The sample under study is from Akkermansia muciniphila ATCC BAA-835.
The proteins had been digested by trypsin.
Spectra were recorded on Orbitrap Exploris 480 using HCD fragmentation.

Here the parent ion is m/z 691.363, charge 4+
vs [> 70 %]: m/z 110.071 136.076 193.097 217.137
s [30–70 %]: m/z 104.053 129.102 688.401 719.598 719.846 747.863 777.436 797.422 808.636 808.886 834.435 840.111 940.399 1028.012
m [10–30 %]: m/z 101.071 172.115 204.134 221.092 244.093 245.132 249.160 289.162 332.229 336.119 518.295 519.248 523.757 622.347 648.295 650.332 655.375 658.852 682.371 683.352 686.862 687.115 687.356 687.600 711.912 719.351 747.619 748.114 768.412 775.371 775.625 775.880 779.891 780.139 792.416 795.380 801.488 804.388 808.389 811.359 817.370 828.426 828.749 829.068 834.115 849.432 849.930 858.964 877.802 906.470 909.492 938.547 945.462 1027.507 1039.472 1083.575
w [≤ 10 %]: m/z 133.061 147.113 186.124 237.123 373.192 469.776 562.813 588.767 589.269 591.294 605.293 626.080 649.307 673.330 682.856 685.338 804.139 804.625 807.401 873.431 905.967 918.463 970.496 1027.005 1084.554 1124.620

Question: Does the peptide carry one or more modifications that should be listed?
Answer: No, there is none to report.

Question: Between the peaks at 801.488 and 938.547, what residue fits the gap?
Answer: A gap of 137.059 fits histidine (H), residue mass 137.059.

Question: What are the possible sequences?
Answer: MLQSHGYKTYMIGKWHLGLGEKGK (firm, 99%)

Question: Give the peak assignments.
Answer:
y1	147.11
y2	204.13
y3	332.23
y5	518.30
y7	688.40
y8	801.49
y9	938.55
y9²⁺	469.78
y10	1124.62
y10²⁺	562.81
y12²⁺	655.38
y13²⁺	711.91
y14²⁺	777.44
y15²⁺	858.96
y16²⁺	909.49
y19²⁺	1083.58
y20³⁺	768.41
y21³⁺	797.42
y22³⁺	840.11
y23³⁺	877.80
b2	245.13
b3	373.19
b7	817.37
b8	945.46
b9²⁺	523.76
b10²⁺	605.29
y1-H2O	129.10
y2-H2O	186.12
a2	217.14
p-H2O⁴⁺	686.86
p-NH3⁴⁺	687.12
imm Q	101.07
imm M	104.05
imm H	110.07
imm Y	136.08

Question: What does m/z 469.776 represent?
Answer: The signal at m/z 469.776 corresponds to y9²⁺, namely the last 9 residues (HLGLGEKGK), charge 2+.

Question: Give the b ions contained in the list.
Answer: b2, b3, b7, b8, b9 and b10.

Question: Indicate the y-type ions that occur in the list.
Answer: y1, y2, y3, y5, y7, y8, y9, y10, y12, y13, y14, y15, y16, y19, y20, y21, y22 and y23.